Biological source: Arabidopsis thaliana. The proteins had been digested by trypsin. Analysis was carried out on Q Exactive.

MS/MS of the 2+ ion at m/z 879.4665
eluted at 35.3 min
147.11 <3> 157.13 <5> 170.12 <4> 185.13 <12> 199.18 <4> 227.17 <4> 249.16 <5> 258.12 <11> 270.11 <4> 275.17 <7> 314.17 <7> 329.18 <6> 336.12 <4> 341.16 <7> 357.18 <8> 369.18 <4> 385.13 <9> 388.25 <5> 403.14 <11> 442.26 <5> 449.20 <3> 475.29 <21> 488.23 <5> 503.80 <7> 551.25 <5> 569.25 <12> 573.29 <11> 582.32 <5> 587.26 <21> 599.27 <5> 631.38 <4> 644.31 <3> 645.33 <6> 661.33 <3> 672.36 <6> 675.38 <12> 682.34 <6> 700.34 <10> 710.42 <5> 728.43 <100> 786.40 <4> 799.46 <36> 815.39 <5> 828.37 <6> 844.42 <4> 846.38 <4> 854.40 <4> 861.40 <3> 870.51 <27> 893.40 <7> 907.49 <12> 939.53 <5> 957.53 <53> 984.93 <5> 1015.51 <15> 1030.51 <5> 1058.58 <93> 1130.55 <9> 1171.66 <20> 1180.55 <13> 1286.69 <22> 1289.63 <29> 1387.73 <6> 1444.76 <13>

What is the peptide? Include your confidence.
  LAEGTDITSAAPGVSLQK 99%

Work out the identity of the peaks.
728.43: y7
1058.58: y11
957.53: y10
799.46: y8
870.51: y9
1286.69: y13
475.29: y4
587.26: b6
1171.66: y12
1444.76: y15
185.13: b2
569.25: b6-18
403.14: internal EGTD
700.34: b7
314.17: b3
275.17: y2
682.34: b7-18
1387.73: y14
672.36: a7
329.18: internal SLQ
582.32: internal PGVSLQ
388.25: y3
157.13: a2
710.42: y7-18
1030.51: b11
147.11: y1

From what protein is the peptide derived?
Peroxiredoxin-2F, mitochondrial (PRXIIF, Q9M7T0), residues 33 to 50 (shared; other genes: 1).

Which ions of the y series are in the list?
y1, y2, y3, y4, y7, y8, y9, y10, y11, y12, y13, y14 and y15.

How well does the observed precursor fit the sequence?
The theoretical value, m/z 879.4676, yields a relative error of -1.3 ppm.

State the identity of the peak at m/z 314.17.
You are looking at b3 at m/z 314.17, which corresponds to the first 3 residues (LAE), charge 1+.